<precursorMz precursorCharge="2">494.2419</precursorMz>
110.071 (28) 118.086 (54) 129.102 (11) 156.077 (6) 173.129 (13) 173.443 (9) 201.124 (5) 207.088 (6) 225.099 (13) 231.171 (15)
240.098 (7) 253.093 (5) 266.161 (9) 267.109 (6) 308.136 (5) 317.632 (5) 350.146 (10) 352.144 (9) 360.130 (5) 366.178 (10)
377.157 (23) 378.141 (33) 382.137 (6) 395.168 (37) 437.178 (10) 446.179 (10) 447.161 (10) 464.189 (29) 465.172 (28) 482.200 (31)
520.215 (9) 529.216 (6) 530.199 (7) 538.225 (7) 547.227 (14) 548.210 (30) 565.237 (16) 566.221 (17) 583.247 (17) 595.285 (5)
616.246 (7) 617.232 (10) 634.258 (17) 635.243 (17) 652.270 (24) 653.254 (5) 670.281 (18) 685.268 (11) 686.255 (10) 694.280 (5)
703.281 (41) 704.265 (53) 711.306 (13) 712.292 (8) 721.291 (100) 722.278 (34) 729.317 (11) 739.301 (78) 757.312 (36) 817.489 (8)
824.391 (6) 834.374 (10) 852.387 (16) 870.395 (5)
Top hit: QEHSTSSLV
Est. probability: 0.99
Other candidates: none
Mods: none; Theoretical neutral mass: 986.4669 Da; Backbone bonds with an ion: 6 of 8; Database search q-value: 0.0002; Protein match: Mucin-16 (MUC16, Q8WXI7); Species: Homo sapiens; Measured neutral mass: 986.469 Da; Residues whose order the peaks leave open: Q1-H3
Fragment ions:
110.071 (28)[imm. H] 118.086 (54)[y1+] 129.102 (11)[n/a] 156.077 (6)[n/a] 173.129 (13)[int(SL-CO)] 173.443 (9)[n/a] 201.124 (5)[int(SL)] 207.088 (6)[int(HS-H2O)] 225.099 (13)[int(HS)] 231.171 (15)[y2+]
240.098 (7)[b2-H2O+] 253.093 (5)[n/a] 266.161 (9)[n/a] 267.109 (6)[int(EH)] 308.136 (5)[n/a] 317.632 (5)[n/a] 350.146 (10)[n/a] 352.144 (9)[n/a] 360.130 (5)[n/a] 366.178 (10)[n/a]
377.157 (23)[b3-H2O+] 378.141 (33)[b3-NH3+] 382.137 (6)[n/a] 395.168 (37)[b3+] 437.178 (10)[n/a] 446.179 (10)[n/a] 447.161 (10)[n/a] 464.189 (29)[b4-H2O+] 465.172 (28)[b4-NH3+] 482.200 (31)[b4+]
520.215 (9)[n/a] 529.216 (6)[n/a] 530.199 (7)[n/a] 538.225 (7)[n/a] 547.227 (14)[n/a] 548.210 (30)[n/a] 565.237 (16)[b5-H2O+] 566.221 (17)[b5-NH3+] 583.247 (17)[b5+] 595.285 (5)[n/a]
616.246 (7)[n/a] 617.232 (10)[n/a] 634.258 (17)[n/a] 635.243 (17)[n/a] 652.270 (24)[b6-H2O+] 653.254 (5)[b6-NH3+] 670.281 (18)[b6+] 685.268 (11)[n/a] 686.255 (10)[n/a] 694.280 (5)[n/a]
703.281 (41)[n/a] 704.265 (53)[n/a] 711.306 (13)[n/a] 712.292 (8)[n/a] 721.291 (100)[n/a] 722.278 (34)[n/a] 729.317 (11)[a7+] 739.301 (78)[b7-H2O+] 757.312 (36)[b7+] 817.489 (8)[n/a]
824.391 (6)[n/a] 834.374 (10)[n/a] 852.387 (16)[b8-H2O+] 870.395 (5)[b8+]

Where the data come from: In terms of species, the sample is from Homo sapiens. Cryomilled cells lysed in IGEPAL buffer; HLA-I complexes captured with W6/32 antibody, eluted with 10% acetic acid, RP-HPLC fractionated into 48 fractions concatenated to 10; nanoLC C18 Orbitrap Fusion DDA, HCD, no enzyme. No protease was used to prepare these peptides. Acquired on Orbitrap Fusion.